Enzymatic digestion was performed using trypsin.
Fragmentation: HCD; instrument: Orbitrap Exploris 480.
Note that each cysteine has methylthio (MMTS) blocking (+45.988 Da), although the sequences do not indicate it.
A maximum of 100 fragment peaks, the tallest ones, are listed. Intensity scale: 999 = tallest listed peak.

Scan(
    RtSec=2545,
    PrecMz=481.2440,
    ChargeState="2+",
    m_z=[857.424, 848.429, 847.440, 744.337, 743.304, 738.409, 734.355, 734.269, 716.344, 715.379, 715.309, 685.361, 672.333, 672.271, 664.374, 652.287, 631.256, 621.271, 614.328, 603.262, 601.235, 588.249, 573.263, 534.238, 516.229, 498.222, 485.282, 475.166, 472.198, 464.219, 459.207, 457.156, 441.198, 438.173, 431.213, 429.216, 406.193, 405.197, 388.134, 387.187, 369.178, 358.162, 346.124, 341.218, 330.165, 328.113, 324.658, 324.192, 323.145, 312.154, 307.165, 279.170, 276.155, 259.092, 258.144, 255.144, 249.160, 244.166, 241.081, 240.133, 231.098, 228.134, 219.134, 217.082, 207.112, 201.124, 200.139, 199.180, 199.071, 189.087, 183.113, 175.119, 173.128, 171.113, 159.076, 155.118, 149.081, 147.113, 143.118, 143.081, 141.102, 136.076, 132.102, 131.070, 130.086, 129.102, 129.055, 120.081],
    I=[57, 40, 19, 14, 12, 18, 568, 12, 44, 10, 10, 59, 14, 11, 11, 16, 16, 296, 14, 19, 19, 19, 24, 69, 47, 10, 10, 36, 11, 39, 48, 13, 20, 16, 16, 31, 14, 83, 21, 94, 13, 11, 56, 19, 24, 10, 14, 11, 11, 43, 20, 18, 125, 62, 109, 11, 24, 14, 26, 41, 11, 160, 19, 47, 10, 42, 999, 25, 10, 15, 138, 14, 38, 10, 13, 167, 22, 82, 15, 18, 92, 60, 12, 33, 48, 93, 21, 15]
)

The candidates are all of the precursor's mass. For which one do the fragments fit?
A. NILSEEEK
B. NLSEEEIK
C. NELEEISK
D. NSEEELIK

It's A: NILSEEEK. Match counts for b and y ions: 9 for A, 5 for B, 2 for C and 2 for D.

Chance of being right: 99%
Identified fragments: {"129.102": "y1-H2O", "130.086": "y1-NH3", "147.113": "y1", "173.128": "LS-CO internal", "183.113": "LS-H2O internal", "189.087": "SE-CO internal", "199.071": "SE-H2O internal", "200.139": "a2", "201.124": "LS internal", "217.082": "SE internal", "228.134": "b2", "231.098": "EE-CO internal", "241.081": "EE-H2O internal", "258.144": "y2-H2O", "259.092": "EE internal", "276.155": "y2", "312.154": "LSE-H2O internal", "324.192": "b3-NH3", "328.113": "SEE-H2O internal", "330.165": "LSE internal", "341.218": "b3", "346.124": "SEE internal", "387.187": "y3-H2O", "388.134": "EEE internal", "405.197": "y3", "459.207": "LSEE internal", "475.166": "SEEE internal", "516.229": "y4-H2O", "534.238": "y4", "603.262": "y5-H2O", "621.271": "y5", "716.344": "y6-H2O", "734.355": "y6", "847.440": "y7"}